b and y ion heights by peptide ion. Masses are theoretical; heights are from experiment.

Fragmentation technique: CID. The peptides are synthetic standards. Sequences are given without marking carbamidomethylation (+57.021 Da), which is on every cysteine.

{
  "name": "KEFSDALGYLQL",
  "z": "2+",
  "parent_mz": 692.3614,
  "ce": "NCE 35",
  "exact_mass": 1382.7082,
  "mz_array": [258.145, 260.160, 373.245, 396.200, 405.213, 492.245, 506.243, 536.308, 562.785, 593.329, 607.272, 626.814, 678.309, 706.413, 777.451, 791.393, 848.415, 892.477, 979.509, 1011.478, 1124.562, 1126.578, 1252.621, 1255.620],
  "intensity_array": [14, 218, 268, 3, 102, 101, 144, 90, 218, 349, 120, 730, 281, 148, 78, 914, 247, 45, 57, 999, 812, 47, 51, 2],
  "assignment": ["b2", "y2", "y3", "b7++", "b3", "b4", "b9++", "y4", "b10++", "y5", "b5", "b11++", "b6", "y6", "y7", "b7", "b8", "y8", "y9", "b9", "b10", "y10", "b11", "y11"]
}

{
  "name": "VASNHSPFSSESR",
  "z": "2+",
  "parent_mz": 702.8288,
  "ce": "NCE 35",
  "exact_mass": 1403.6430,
  "mz_array": [258.145, 262.151, 298.643, 347.169, 372.188, 391.194, 405.193, 448.709, 464.220, 478.226, 509.247, 517.239, 565.258, 574.260, 596.279, 615.773, 617.776, 653.295, 712.326, 809.379, 840.400, 896.411, 927.432, 1014.464, 1033.470, 1143.506, 1147.513, 1230.539, 1234.545, 1305.582],
  "intensity_array": [9, 43, 4, 4, 4, 4, 3, 5, 15, 11, 55, 33, 41, 31, 88, 999, 95, 58, 15, 254, 14, 174, 7, 5, 43, 43, 4, 6, 4, 2],
  "assignment": ["b3", "y2", "b6++", "b7++", "b4", "y3", "y7++", "y8++", "b9++", "y4", "b5", "y9++", "y5", "y10++", "b6", "b12++", "y11++", "y12++", "y6", "y7", "b8", "y8", "b9", "b10", "y9", "b11", "y10", "b12", "y11", "y12"]
}

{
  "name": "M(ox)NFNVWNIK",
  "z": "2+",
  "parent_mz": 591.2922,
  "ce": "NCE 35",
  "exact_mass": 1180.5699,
  "mz_array": [260.197, 262.086, 330.197, 374.240, 387.219, 409.154, 523.197, 560.319, 622.265, 659.388, 773.430, 808.345, 920.499, 922.388, 1034.542, 1035.472],
  "intensity_array": [103, 196, 9, 300, 4, 285, 132, 999, 423, 213, 614, 133, 473, 95, 82, 194],
  "assignment": ["y2", "b2", "y5++", "y3", "y6++", "b3", "b4", "y4", "b5", "y5", "y6", "b6", "y7", "b7", "y8", "b8"]
}

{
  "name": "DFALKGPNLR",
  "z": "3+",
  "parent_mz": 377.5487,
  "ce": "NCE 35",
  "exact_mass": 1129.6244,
  "mz_array": [175.119, 201.627, 250.153, 263.103, 278.664, 288.163, 288.203, 334.140, 342.711, 399.253, 402.246, 422.222, 434.772, 447.224, 499.299, 508.306, 556.320, 575.319, 632.340, 684.415, 729.393, 843.436],
  "intensity_array": [6, 1, 2, 148, 17, 11, 11, 34, 63, 260, 2, 1, 999, 6, 3, 6, 10, 1, 1, 1, 1, 1],
  "assignment": ["y1", "y3++", "y4++", "b2", "y5++", "b5++", "y2", "b3", "y6++", "y7++", "y3", "b8++", "y8++", "b4", "y4", "y9++", "y5", "b5", "b6", "y6", "b7", "b8"]
}

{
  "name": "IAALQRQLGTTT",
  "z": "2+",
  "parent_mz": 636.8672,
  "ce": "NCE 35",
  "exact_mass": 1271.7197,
  "mz_array": [185.128, 221.113, 256.166, 322.161, 327.208, 369.250, 379.182, 388.717, 391.238, 447.780, 452.746, 476.290, 492.266, 497.308, 509.288, 526.814, 544.807, 577.338, 580.325, 620.325, 653.409, 776.426, 781.468, 894.552, 904.485, 951.573, 1017.569, 1052.621, 1088.606, 1153.669, 1159.643],
  "intensity_array": [33, 92, 73, 33, 1, 56, 106, 1, 3, 26, 19, 66, 144, 73, 47, 217, 163, 391, 21, 82, 87, 178, 253, 999, 211, 240, 61, 402, 56, 7, 8],
  "assignment": ["b2", "y2", "b3", "y3", "b6++", "b4", "y4", "y7++", "b7++", "b8++", "y8++", "b9++", "y5", "b5", "y9++", "b10++", "y10++", "b11++", "y11++", "y6", "b6", "y7", "b7", "b8", "y8", "b9", "y9", "b10", "y10", "b11", "y11"]
}

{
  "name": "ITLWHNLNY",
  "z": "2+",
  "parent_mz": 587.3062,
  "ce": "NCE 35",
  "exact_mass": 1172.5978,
  "mz_array": [182.081, 215.139, 296.124, 326.184, 328.223, 383.206, 409.208, 480.240, 496.769, 514.302, 523.251, 530.764, 651.361, 660.310, 765.404, 846.389, 878.488, 959.473, 992.531, 1060.521],
  "intensity_array": [96, 96, 231, 2, 9, 6, 24, 226, 999, 71, 72, 40, 80, 125, 76, 182, 545, 335, 363, 58],
  "assignment": ["y1", "b2", "y2", "b5++", "b3", "b6++", "y3", "y7++", "b8++", "b4", "y4", "y8++", "b5", "y5", "b6", "y6", "b7", "y7", "b8", "y8"]
}

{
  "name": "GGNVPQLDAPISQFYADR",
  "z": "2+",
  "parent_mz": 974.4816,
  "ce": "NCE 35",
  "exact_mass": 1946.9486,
  "mz_array": [290.146, 328.162, 361.183, 425.214, 524.246, 548.775, 553.273, 584.293, 666.357, 671.315, 698.349, 762.378, 781.384, 799.373, 810.904, 852.421, 860.439, 886.405, 917.460, 949.474, 999.489, 1062.558, 1096.542, 1149.590, 1167.579, 1277.648, 1282.606, 1395.690, 1424.717, 1523.749, 1587.780, 1620.802, 1658.817, 1719.870, 1773.844],
  "intensity_array": [4, 21, 16, 5, 35, 4, 15, 2, 49, 49, 3, 5, 44, 18, 999, 98, 73, 91, 13, 5, 6, 42, 268, 12, 162, 21, 133, 55, 16, 12, 14, 217, 7, 1, 11],
  "assignment": ["y2", "b4", "y3", "b5", "y4", "y9++", "b6", "y10++", "b7", "y5", "y12++", "y13++", "b8", "y6", "y14++", "b9", "y15++", "y7", "y16++", "b10", "y8", "b11", "y9", "b12", "y10", "b13", "y11", "y12", "b14", "y13", "b15", "y14", "b16", "y15", "b17"]
}

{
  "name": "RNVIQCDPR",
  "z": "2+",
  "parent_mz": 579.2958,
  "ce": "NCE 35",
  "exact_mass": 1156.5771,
  "mz_array": [175.119, 242.156, 271.151, 272.172, 338.148, 370.220, 386.200, 387.199, 394.690, 443.714, 444.224, 483.304, 492.240, 501.245, 547.229, 611.362, 675.288, 771.393, 788.372, 886.420, 887.440, 1001.483],
  "intensity_array": [29, 1, 2, 580, 1, 1, 1, 1, 1, 1, 1, 1, 1, 1, 3, 1, 1, 1, 1, 999, 334, 3],
  "assignment": ["y1", "b4++", "b2", "y2", "y5++", "b3", "b6++", "y3", "y6++", "b7++", "y7++", "b4", "b8++", "y8++", "y4", "b5", "y5", "b6", "y6", "b7", "y7", "y8"]
}

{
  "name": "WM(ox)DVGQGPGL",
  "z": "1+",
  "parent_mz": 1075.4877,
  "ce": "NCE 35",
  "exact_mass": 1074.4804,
  "mz_array": [334.122, 343.198, 449.149, 471.256, 528.278, 548.217, 605.239, 627.346, 733.297, 742.373, 790.319, 887.372, 889.408, 944.393],
  "intensity_array": [40, 154, 104, 176, 750, 190, 124, 210, 999, 311, 776, 35, 44, 199],
  "assignment": ["b2", "y4", "b3", "y5", "y6", "b4", "b5", "y7", "b6", "y8", "b7", "b8", "y9", "b9"]
}

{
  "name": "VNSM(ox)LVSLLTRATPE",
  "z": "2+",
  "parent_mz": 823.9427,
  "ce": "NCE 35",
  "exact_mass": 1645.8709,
  "mz_array": [245.113, 301.151, 346.161, 394.219, 417.198, 448.186, 494.277, 561.270, 573.299, 600.353, 615.847, 651.366, 660.339, 674.347, 701.890, 717.387, 747.371, 750.416, 774.409, 787.431, 860.455, 900.515, 973.539, 987.547, 1074.586, 1086.615, 1199.699, 1230.688, 1301.725, 1346.735, 1402.772, 1433.767, 1499.825, 1547.810],
  "intensity_array": [190, 2, 28, 1, 9, 2, 1, 13, 44, 1, 28, 54, 31, 58, 177, 5, 7, 34, 3, 48, 17, 17, 24, 74, 16, 20, 6, 58, 81, 1, 999, 3, 1, 1],
  "assignment": ["y2", "b3", "y3", "y7++", "y4", "b4", "y9++", "b5", "y5", "y11++", "b11++", "b12++", "b6", "y6", "b13++", "y13++", "b7", "b14++", "y14++", "y7", "b8", "y8", "b9", "y9", "b10", "y10", "y11", "b11", "b12", "y12", "b13", "y13", "b14", "y14"]
}

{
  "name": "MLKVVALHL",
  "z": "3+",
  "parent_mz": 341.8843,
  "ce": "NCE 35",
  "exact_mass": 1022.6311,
  "mz_array": [132.102, 187.117, 191.626, 227.145, 236.651, 245.132, 269.161, 276.679, 286.185, 321.704, 326.213, 373.227, 378.246, 382.245, 390.261, 446.775, 446.803, 453.282, 472.295, 552.350, 571.364, 642.401, 651.419, 755.485, 779.514],
  "intensity_array": [20, 1, 1, 90, 5, 38, 27, 43, 95, 38, 999, 13, 1, 105, 197, 834, 834, 292, 60, 40, 20, 1, 58, 3, 1],
  "assignment": ["y1", "b3++", "y3++", "y4++", "b4++", "b2", "y2", "y5++", "b5++", "b6++", "y6++", "b3", "b7++", "y3", "y7++", "b8++", "y8++", "y4", "b4", "y5", "b5", "b6", "y6", "b7", "y7"]
}